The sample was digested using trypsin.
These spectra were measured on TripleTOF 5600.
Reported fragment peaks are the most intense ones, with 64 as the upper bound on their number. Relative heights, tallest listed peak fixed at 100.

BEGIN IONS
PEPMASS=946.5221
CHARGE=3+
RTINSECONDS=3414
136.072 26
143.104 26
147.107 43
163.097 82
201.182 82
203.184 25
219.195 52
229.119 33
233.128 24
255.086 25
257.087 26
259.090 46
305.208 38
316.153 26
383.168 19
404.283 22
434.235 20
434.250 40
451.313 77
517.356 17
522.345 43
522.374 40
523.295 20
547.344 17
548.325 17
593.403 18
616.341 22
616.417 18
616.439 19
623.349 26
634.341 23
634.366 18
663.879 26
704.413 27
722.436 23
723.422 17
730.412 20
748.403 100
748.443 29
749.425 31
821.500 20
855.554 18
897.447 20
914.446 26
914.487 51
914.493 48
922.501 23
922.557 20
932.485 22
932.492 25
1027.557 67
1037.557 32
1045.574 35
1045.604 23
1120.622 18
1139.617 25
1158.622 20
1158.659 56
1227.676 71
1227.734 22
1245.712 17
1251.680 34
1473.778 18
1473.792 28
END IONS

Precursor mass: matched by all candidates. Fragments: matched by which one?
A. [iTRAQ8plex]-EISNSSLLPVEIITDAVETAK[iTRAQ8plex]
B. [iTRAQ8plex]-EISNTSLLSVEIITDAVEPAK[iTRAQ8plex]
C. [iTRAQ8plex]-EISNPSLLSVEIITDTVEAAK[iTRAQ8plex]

Answer: C
Counting the matched b and y ions gives 9 for A, 7 for B and 15 for C.

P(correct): 99%
Explained peaks:
b4+: 748.403
y1+: 451.313
b9-H2O+: 1227.676
b7-H2O+: 1027.557
b8+: 1158.659
b6-H2O+: 914.487
y2+: 522.345
b1+: 434.250
whole tag: 305.208
b7+: 1045.574
y9+: 1251.680
y7+: 1037.557
b11+: 1473.792
y4-H2O+: 704.413
b6+: 932.492
y4+: 722.436
y17++: 1045.604
y6+: 922.557
b4-H2O+: 730.412
y5+: 821.500
y3+: 593.403
b3+: 634.366
y8-H2O+: 1120.622
b2+: 547.344
b9+: 1245.712